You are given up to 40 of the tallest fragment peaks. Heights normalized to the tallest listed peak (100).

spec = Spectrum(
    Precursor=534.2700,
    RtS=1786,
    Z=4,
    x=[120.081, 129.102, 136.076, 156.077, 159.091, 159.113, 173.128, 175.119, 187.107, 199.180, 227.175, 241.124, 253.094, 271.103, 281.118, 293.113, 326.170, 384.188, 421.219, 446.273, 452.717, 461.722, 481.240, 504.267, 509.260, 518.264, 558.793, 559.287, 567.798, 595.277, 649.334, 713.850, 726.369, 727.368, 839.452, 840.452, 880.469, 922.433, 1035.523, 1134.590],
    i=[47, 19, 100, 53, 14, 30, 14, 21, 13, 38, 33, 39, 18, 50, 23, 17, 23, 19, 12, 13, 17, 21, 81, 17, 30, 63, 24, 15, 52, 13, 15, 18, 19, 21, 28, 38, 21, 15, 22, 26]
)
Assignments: 156.077 = y1 +H; 271.103 = y2 +D; 384.188 = y3 +L; 481.240 = y4 +P; 241.124 = y4^2; 922.433 = b8; 461.722 = b8^2; 1035.523 = b9 +L; 518.264 = b9^2; 1134.590 = b10 +V; 567.798 = b10^2; 649.334 = b11^2 +Y; 713.850 = b12^2 +E; 253.094 = y2-H2O; 452.717 = b8-H2O^2; 509.260 = b9-H2O^2; 558.793 = b10-H2O^2; 559.287 = b10-NH3^2; 293.113 = internal YE; 326.170 = internal PLD; 136.076 = immonium Y
Top hit: EGAIHREELVYELNPLDH
Est. probability: 0.99
Modifications: none; Formula: C94H144N26O31; Calculated monoisotopic mass: 2133.0491 Da; Precursor error: +0.8 ppm; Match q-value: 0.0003; Observed mass: 2133.051 Da; Specificity: one end was not made by the enzyme; Residues the ladder does not order: E1-E8, L13-N14

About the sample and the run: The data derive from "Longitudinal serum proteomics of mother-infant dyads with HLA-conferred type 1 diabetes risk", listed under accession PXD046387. In terms of species, the sample is from Homo sapiens. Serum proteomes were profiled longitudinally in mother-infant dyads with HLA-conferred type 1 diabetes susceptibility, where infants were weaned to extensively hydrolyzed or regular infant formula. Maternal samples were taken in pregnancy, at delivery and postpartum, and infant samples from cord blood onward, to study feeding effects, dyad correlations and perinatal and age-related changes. Serum diluted in 8 M urea, reduced (DTT), alkylated (IAA), trypsin digested, SepPak desalted; 500 ng on EASY-nLC 1200 with 40 cm C18 column, Q Exactive HF, data-dependent top-15 HCD. Sample conditions: material: cord blood serum; clinical group: HLA-conferred type 1 diabetes risk; time: birth. Digestion: trypsin. The measurements used Q Exactive HF as the mass spectrometer and HCD for fragmentation.